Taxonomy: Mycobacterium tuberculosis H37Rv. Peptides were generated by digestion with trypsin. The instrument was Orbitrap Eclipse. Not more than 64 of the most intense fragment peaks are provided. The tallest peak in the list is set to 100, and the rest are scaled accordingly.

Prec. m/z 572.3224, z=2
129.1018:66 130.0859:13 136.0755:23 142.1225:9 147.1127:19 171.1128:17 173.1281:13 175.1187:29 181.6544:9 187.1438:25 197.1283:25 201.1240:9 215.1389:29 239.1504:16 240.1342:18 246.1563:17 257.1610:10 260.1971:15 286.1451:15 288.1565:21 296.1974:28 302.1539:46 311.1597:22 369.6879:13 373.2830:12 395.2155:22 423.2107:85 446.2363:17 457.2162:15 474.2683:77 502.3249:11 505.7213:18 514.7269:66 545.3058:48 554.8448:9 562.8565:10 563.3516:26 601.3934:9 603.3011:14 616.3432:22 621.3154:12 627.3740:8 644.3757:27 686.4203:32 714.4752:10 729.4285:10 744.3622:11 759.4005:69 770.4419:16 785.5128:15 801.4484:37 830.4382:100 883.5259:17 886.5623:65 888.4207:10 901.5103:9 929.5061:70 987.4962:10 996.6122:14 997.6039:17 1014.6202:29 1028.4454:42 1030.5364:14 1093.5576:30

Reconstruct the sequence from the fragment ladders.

With a charge of 2+, the precursor at m/z 572.3224 amounts to 1142.630 Da as a neutral molecule.

Start at 19.018 (water plus a proton) and follow the y series from the C-terminus:
y1 175.1187: +156.1009 = R
y2 246.1563: +71.0376 = A
y4 446.2363: +200.0800 = perhaps A + E (order unknown)
y5 545.3058: +99.0695 = V
y6 644.3757: +99.0699 = V
y7 759.4005: +115.0248 = D
y8 830.4382: +71.0377 = A
y9 929.5061: +99.0679 = V
Taking the last y ion from MH+ leaves 214.13 = perhaps L/I + T (order unknown)

Reading, N- to C-terminus: <214.13>VADVV<200.0800>AR (unresolved stretches are given as masses).

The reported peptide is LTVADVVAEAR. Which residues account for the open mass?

214.13 Da is LT, whose residues add up to 214.132.
200.0800 Da is AE, whose residues add up to 200.080.
Its calculated mass is 1142.630 Da, and the precursor gives 1142.630.

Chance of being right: 99%
Marked peaks:
830.4382  y8+
929.5061  y9+
759.4005  y7+
545.3058  y5+
175.1187  y1+
215.1389  b2+
296.1974  b3-H2O+
644.3757  y6+
197.1283  b2-H2O+
187.1438  a2+
446.2363  y4+
246.1563  y2+
Likely interfering peptide: REHPTYEDIVGLER/3 at m/z 571.96, with b3+ 423.2107, y4+ 474.2683, b5+ 621.3154, y6+ 686.4203, y7+ 801.4484, b8+ 1028.4454, y9+ 1093.5576